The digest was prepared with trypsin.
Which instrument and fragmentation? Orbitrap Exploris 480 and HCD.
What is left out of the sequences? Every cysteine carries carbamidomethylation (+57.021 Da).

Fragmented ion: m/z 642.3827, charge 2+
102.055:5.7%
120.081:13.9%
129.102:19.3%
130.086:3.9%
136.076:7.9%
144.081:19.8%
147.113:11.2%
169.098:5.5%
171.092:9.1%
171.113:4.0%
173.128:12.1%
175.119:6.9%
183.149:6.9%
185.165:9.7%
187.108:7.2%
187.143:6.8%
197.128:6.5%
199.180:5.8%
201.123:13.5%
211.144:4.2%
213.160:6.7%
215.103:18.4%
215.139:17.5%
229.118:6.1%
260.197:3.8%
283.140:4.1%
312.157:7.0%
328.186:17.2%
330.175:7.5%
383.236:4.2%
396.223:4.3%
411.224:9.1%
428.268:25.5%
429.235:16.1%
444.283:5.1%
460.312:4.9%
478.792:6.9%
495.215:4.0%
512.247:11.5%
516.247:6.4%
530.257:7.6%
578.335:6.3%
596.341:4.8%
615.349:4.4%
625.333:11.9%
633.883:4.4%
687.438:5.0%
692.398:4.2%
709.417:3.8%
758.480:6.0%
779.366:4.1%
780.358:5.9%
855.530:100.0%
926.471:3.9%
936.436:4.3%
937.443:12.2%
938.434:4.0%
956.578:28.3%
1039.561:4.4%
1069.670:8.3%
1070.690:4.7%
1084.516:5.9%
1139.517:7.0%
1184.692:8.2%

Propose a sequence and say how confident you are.
VDITPANLSILK
How sure: 0.99

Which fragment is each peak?
y1-H2O at 129.102, y1-NH3 at 130.086, y1 at 147.113, PA internal at 169.098, LS-CO internal at 173.128, a2 at 187.108, IT-CO internal at 187.143, IT-H2O internal at 197.128, LS internal at 201.123, b2 at 215.103, IT internal at 215.139, DI internal at 229.118, y2 at 260.197, PAN internal at 283.140, b3 at 328.186, PANL internal at 396.223, b4-H2O at 411.224, y8²⁺ at 428.268, b4 at 429.235, y4 at 460.312, y9²⁺ at 478.792, PANLSI internal at 596.341, y6 at 687.438, y7 at 758.480, y8 at 855.530, y9 at 956.578, y10 at 1069.670, y11 at 1184.692

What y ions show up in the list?
y1, y2, y4, y6, y7, y8, y9, y10 and y11.